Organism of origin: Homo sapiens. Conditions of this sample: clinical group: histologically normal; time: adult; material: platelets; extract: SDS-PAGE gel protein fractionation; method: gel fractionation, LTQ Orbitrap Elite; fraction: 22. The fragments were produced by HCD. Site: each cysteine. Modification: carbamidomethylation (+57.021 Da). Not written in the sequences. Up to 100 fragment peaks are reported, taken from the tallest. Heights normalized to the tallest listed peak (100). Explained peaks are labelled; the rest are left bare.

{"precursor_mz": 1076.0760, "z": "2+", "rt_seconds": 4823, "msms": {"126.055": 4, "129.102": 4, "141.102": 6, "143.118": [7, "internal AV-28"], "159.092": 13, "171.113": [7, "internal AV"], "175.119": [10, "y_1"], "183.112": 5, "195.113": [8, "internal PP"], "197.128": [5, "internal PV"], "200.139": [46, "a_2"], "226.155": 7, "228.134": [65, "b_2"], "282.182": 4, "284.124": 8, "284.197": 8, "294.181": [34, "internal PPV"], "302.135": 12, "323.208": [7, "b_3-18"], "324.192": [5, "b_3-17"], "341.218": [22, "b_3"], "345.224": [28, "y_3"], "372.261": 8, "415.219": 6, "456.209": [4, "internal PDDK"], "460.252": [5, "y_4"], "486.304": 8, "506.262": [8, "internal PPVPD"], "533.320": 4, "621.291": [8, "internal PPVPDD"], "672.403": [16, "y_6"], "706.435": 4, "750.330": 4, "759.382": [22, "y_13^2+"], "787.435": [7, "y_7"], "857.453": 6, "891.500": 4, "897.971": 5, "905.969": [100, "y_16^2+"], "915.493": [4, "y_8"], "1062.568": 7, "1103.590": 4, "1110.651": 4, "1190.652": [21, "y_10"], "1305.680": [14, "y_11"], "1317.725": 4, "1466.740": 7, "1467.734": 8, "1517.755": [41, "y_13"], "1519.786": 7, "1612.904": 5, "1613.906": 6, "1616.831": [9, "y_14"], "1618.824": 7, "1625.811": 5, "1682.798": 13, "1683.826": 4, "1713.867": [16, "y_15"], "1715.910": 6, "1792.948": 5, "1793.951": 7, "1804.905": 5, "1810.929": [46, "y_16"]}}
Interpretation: NLIPPVPDDKFQDLVDAVR
Confidence: near certain, 99%
Calculated monoisotopic mass: 2150.1372 Da; Mass error: +0.1 ppm; Explained intensity: 72%; Bonds covered: 13 of 18; Measured neutral mass: 2150.137 Da; Residues whose order the peaks leave open: N1-L2, P7-D8, K10-F11, L14-V15, A17-V18